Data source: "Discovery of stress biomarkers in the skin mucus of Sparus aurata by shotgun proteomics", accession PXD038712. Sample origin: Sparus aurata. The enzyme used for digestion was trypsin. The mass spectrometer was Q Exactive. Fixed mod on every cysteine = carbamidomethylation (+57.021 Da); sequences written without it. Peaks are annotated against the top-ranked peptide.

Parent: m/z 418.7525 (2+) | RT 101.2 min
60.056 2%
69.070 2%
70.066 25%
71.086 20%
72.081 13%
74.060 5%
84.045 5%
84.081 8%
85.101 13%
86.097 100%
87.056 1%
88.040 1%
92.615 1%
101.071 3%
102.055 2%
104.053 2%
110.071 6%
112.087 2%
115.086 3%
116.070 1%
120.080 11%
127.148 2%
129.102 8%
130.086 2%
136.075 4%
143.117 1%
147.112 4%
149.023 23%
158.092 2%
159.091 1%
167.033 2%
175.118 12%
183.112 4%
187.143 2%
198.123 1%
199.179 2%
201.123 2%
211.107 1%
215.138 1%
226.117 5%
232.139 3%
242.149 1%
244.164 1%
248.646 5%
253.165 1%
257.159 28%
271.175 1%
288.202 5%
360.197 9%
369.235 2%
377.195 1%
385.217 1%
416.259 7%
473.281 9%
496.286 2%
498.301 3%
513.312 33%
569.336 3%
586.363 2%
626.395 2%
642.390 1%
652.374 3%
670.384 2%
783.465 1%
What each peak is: 175.118 (y1+ +R), 288.202 (y2+ +L), 416.259 (y3+ +Q), 513.312 (y4+ +P), 257.159 (y4++), 626.395 (y5+ +L), 211.107 (b2+ +[-17.0265]-QV), 158.092 (y1-NH3+), 271.175 (y2-NH3+), 496.286 (y4-NH3+), 248.646 (y4-NH3++), 84.045 (a1+), 183.112 (a2+), 198.123 (int(PQ-CO)), 226.117 (int(PQ)), 242.149 (int(QL)), 70.066 (imm(P)), 72.081 (imm(V)), 86.097 (imm(L/I)), 101.071 (imm(Q)), 112.087 (imm(R-NH3))
Peptide: [-17.0265]-QVLPQLR
Posterior probability: 98%
Modifications: cyclisation to pyroglutamate on the N-terminus | Monoisotopic mass: 835.4916 Da | Precursor error: -1.4 ppm | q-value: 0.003 | Protein: Copine-3 (CPNE1, A0A671YCU1) | Location: 379-385 | Protein's organism: Sparus aurata | Precursor neutral mass: 835.490 Da | Order not fixed by the main ion series: Q1-V2